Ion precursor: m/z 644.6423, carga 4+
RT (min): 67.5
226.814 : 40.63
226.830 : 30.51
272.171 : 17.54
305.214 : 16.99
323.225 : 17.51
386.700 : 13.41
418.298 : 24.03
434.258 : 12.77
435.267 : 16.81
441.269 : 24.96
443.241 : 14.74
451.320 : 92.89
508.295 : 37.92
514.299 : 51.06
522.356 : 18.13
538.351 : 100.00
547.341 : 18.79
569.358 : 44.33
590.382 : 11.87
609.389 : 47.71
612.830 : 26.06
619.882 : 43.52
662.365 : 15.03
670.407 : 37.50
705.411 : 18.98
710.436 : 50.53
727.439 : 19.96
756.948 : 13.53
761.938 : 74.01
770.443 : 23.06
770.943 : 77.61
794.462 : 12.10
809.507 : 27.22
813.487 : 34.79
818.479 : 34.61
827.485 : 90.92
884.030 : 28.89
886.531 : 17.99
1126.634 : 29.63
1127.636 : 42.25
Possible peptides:
  [TMTpro]-ITADK[TMTpro]TTNSLIVTASK[TMTpro] (prob. 99%)
Monoisotopic mass: 2574.5414 Da | Bonds covered: 13 of 15 | Precursor neutral mass: 2574.540 Da | Residues whose order the peaks leave open: T2-A3, N8-S9
Peak labels: 305.214: intact tag | 418.298: b1 | 451.320: y1 | 538.351: y2 | 569.358: b5^2 | 590.382: b3 | 609.389: y3 | 619.882: b6^2 | 670.407: b7^2 | 705.411: b4 | 710.436: y4 | 761.938: b9-H2O^2 | 770.943: b9^2 | 809.507: y5 | 818.479: b10-H2O^2 | 827.485: b10^2 | 884.030: b11^2

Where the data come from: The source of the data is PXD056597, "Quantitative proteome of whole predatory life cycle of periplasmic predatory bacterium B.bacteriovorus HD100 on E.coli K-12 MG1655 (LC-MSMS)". The analysed material came from Bdellovibrio bacteriovorus HD100. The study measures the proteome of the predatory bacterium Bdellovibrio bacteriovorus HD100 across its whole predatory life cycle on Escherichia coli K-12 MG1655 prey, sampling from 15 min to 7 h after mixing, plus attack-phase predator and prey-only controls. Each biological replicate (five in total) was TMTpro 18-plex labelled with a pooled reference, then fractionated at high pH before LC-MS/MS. Cell pellets boiled in SDS/DTT, SP3 cleanup, trypsin digestion, TMTpro 18-plex labelling with pooled reference, high-pH reversed-phase prefractionation into 9 pools, nano-LC C18 DDA on Orbitrap with HCD. Conditions of this sample: strain: HD100 and K-12 MG1655; material: cell pellet; genotype: wild type; medium: Ca/HEPES buffer. Protein digestion was performed with trypsin. Run on Orbitrap Fusion Lumos.